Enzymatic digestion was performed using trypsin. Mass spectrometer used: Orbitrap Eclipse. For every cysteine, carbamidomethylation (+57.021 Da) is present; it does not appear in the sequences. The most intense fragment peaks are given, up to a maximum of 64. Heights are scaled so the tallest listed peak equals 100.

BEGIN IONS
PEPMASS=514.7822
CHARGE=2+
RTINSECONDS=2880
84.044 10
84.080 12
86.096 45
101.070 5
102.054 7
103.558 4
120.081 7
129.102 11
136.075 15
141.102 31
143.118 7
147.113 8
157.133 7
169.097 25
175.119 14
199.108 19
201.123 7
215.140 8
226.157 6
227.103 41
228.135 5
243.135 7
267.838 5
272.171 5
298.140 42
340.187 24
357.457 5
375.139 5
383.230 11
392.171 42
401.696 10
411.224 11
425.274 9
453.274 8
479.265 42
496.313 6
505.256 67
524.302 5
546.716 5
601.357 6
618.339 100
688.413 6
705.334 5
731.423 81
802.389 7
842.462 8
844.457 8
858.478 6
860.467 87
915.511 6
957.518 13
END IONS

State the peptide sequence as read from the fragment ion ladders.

The precursor is at m/z 514.7822, its charge is 2+, and its neutral mass is 1027.550 Da.

y series, read from the C-terminus, beginning at water plus a proton (19.018):
y1 175.119: +156.101 = R
y3 392.171: +217.052 = a gap that could be C(+57.02) + G
y4 505.256: +113.085 = L/I
y5 618.339: +113.083 = L/I
y6 731.423: +113.084 = L/I
y7 860.467: +129.044 = E
y8 957.518: +97.051 = P
From the last y ion up to MH+: 71.04 = A

The b series is read from the N-terminus and starts from a proton (1.007):
b2 169.097: +168.090 = a gap that could be A + P
b3 298.140: +129.043 = E
b4 411.224: +113.084 = L/I

That gives APELLL<217.052>R; these steps do not settle the rest. L stands for leucine or isoleucine, which have the same mass.

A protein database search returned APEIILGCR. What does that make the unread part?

The gap of 217.052 is GC(cam), calculated 217.052.
Calculated mass 1027.548 Da; observed 1027.550 Da.

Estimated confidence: 0.99
Interpreted peaks: 175.119 is y1 +R, 392.171 is y3 +GC, 505.256 is y4 +L, 618.339 is y5 +I, 731.423 is y6 +I, 860.467 is y7 +E, 957.518 is y8 +P, 479.265 is y8²⁺, 169.097 is b2 +AP, 298.140 is b3 +E, 411.224 is b4 +I, 842.462 is y7-H2O, 141.102 is a2, 383.230 is a4, 199.108 is int. PE-CO, 215.140 is int. EI-CO, 227.103 is int. PE, 243.135 is int. EI, 340.187 is int. PEI, 453.274 is int. PEII, 84.044 is immonium E-H2O, 86.096 is immonium L/I, 102.054 is immonium E